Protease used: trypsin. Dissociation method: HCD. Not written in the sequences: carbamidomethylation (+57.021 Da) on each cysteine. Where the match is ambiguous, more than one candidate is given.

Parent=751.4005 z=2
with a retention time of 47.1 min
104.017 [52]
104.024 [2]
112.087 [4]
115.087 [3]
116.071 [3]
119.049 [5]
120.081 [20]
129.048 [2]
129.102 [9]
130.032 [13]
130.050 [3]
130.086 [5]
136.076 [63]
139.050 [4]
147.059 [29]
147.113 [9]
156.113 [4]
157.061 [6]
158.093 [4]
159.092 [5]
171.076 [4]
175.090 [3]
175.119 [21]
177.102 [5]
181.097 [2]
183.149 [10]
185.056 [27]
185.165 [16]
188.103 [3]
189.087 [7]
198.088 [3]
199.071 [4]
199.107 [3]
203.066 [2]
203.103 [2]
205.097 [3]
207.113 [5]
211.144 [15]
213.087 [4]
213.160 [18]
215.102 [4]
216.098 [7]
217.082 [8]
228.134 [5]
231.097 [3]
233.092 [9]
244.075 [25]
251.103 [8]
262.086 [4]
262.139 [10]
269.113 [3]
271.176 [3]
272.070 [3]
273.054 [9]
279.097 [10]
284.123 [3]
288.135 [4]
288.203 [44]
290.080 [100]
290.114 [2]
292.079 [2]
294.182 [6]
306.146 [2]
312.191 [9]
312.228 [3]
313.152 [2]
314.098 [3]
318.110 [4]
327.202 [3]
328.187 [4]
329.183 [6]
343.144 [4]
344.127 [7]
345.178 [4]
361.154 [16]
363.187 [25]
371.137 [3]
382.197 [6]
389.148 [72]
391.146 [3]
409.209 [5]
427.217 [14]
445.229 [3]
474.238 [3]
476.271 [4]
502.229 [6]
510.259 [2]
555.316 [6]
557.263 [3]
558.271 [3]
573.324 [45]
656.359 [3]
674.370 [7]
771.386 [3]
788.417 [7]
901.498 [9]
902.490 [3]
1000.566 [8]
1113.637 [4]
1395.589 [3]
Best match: unknown